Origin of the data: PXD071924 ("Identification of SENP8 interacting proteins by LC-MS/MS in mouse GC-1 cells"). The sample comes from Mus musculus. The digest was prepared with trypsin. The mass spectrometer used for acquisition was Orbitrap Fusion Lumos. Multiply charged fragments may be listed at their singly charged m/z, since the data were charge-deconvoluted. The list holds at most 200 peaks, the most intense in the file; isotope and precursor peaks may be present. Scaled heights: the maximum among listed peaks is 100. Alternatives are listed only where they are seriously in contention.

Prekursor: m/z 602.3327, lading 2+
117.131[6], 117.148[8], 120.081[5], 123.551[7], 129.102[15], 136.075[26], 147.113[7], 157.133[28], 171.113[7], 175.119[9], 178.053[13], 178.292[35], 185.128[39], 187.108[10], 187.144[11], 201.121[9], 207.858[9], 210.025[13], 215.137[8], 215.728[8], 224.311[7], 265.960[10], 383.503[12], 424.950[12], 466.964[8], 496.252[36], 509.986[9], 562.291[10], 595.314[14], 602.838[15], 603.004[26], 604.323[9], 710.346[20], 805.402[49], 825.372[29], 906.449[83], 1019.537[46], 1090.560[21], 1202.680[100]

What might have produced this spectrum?
IALTSNASLGEK
Confidence: confident, 99%

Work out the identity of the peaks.
129.102 = y1-18; 147.113 = y1; 157.133 = a2; 185.128 = b2; 604.323 = y6; 805.402 = y8; 906.449 = y9; 1019.537 = y10; 1090.560 = y11

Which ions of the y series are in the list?
y1, y6, y8, y9, y10 and y11.

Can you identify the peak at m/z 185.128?
m/z 185.128 is assigned as b2, that is, the first 2 residues (IA), charge 1+.